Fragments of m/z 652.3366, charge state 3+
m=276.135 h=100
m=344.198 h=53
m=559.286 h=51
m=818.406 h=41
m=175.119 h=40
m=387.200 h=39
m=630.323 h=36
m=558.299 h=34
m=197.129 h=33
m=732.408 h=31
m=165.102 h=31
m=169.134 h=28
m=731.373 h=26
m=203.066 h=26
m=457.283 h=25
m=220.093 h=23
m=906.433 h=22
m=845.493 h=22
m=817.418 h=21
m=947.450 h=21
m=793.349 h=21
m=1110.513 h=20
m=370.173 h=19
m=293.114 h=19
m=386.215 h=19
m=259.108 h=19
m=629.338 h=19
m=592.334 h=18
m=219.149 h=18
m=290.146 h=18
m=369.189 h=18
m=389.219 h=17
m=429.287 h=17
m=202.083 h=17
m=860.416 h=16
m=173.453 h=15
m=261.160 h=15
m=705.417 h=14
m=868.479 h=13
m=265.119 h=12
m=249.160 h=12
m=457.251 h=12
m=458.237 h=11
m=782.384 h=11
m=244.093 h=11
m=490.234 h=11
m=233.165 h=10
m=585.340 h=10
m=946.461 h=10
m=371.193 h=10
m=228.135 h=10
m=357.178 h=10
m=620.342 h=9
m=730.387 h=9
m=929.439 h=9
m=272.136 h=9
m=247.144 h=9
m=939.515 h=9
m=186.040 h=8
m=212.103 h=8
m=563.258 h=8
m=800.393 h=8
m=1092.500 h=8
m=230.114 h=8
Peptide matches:
#1 FQLPVFLYESTATAPN[Deamidated]R, 98%
Formula: C91H135N21O27 | Monoisotopic mass: 1953.9836 Da | Precursor mass error: +2.2 ppm | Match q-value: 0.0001 | Protein match: glutamate formimidoyltransferase (ftcD, D5RBK0) | Position in protein: 119-135 | Neutral mass: 1953.988 Da
Assigned peaks:
PV-28 internal: 169.134
y1: 175.119
PV internal: 197.129
VF-28 internal: 219.149
FL-28 internal: 233.165
VF internal: 247.144
b2-17: 259.108
FL internal: 261.160
YE-28 internal: 265.119
y2-18: 272.136
b2: 276.135
y2: 290.146
YE internal: 293.114
PVF internal: 344.198
y3-18: 369.189
y3-17: 370.173
y3: 387.200
b3: 389.219
LPVF internal: 457.283
y4: 458.237
y5: 559.286
b5: 585.340
PVFLY internal: 620.342
y6: 630.323
y7: 731.373
b6: 732.408
y8-18: 800.393
y8: 818.406
b7: 845.493
y9-18: 929.439
y9: 947.450
y10-18: 1092.500
y10: 1110.513

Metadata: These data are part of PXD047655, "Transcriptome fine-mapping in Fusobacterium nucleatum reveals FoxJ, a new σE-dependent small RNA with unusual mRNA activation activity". Origin (species): Fusobacterium nucleatum subsp. nucleatum ATCC 23726. Sample conditions: strain: ATCC 23726; material: cells; genome: NZ_CP028109.1. Proteolysis was carried out with trypsin. Tandem mass spectra were obtained on Orbitrap Fusion by means of HCD fragmentation.